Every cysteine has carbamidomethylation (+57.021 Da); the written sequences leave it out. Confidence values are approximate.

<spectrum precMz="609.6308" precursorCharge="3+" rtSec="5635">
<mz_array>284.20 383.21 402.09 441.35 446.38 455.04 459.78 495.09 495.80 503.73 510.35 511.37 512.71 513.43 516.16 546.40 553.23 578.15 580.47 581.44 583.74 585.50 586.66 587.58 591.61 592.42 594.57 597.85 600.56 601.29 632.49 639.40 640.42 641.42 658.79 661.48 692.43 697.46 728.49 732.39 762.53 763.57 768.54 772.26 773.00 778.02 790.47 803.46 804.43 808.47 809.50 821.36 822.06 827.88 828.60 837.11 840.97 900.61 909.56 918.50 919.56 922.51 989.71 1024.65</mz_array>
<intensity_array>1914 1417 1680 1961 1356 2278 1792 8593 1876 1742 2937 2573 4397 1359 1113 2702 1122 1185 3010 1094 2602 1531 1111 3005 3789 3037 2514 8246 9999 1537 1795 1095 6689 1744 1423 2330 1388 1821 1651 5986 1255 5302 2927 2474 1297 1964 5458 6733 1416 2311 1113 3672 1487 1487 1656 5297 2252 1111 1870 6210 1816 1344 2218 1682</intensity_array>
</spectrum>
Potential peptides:
* FK(+8)YVDFTDYEQVEK(+8) (confidence 99%)
Modifications: a heavy SILAC label on K2 and a heavy SILAC label on K14
Elemental formula: C73[13C]12H119N13[15N]4O27
Monoisotopic mass: 1825.8745 Da
Precursor mass error: -2.2 ppm
Share of listed intensity explained: 43%
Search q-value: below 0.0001
Source protein: homocysteine desulfhydrase (NWMN_0351, A0A0H3KEB2)
Protein's organism: Staphylococcus aureus
Precursor neutral mass: 1825.871 Da
Order taken from the database: F1-V4, V12-E13
Annotation: 383.21 y3, 511.37 y4, 640.42 y5, 803.46 y6, 918.50 y7, 459.78 y7^2+, 510.35 y8^2+, 583.74 y9^2+, 546.40 b4, 661.48 b5, 808.47 b6, 909.56 b7, 1024.65 b8, 512.71 b8^2+, 594.57 b9^2+, 658.79 b10^2+, 837.11 b13^2+, 790.47 b6-H2O, 585.50 b9-H2O^2+, 284.20 y2 or b2, 763.57 b12-H2O^2+ or y12-H2O^2+, 804.43 y6 isotope, 809.50 b6 isotope, 919.56 y7 isotope

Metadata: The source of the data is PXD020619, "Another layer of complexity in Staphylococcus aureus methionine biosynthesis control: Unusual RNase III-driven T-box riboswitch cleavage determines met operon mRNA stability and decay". Species: Staphylococcus aureus subsp. aureus str. Newman. Enzymatic digestion was performed using trypsin. Precursors were fragmented using CID. Fragment tolerance: 0.5 m/z.